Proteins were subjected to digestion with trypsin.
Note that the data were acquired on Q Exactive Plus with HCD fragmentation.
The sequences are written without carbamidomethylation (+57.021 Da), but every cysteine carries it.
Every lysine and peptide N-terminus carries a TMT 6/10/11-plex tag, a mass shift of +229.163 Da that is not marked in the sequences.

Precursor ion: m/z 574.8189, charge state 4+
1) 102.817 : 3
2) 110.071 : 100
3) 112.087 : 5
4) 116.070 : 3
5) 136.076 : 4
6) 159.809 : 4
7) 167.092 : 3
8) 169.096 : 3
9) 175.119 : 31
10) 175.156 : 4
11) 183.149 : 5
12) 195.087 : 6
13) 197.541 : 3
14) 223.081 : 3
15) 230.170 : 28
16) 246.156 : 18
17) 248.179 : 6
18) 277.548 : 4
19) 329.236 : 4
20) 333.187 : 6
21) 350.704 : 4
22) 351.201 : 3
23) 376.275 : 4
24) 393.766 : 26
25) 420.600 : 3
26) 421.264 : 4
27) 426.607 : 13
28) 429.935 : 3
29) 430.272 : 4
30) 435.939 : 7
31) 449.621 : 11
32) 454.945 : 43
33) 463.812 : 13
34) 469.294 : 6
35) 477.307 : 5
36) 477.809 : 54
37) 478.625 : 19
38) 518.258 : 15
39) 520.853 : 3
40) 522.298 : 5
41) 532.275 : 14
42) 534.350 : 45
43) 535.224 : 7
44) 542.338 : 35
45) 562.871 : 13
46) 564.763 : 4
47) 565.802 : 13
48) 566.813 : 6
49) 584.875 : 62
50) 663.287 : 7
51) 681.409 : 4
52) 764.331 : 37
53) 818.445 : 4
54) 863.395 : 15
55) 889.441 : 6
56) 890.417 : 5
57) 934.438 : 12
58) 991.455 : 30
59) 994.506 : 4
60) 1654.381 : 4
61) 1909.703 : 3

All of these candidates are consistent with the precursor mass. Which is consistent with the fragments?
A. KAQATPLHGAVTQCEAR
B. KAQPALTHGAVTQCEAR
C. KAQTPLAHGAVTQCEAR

Select B (KAQPALTHGAVTQCEAR). b and y ions matched in the spectrum: 14 for A, 16 for B and 14 for C.

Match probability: 0.99
Ions assigned: y1 (175.119) | y2 (246.156) | y4 (535.224) | y5 (663.287) | y6 (764.331) | y7 (863.395) | y8 (934.438) | y9 (991.455) | y10++ (564.763) | b3++ (393.766) | b5++ (477.809) | b6++ (534.350) | b7++ (584.875) | b8+++ (435.939) | b9+++ (454.945) | b10+++ (478.625) | b5-NH3++ (469.294) | int HG-CO (167.092) | int PA (169.096) | int HG (195.087) | immonium H (110.071) | immonium R-NH3 (112.087) | intact tag (230.170)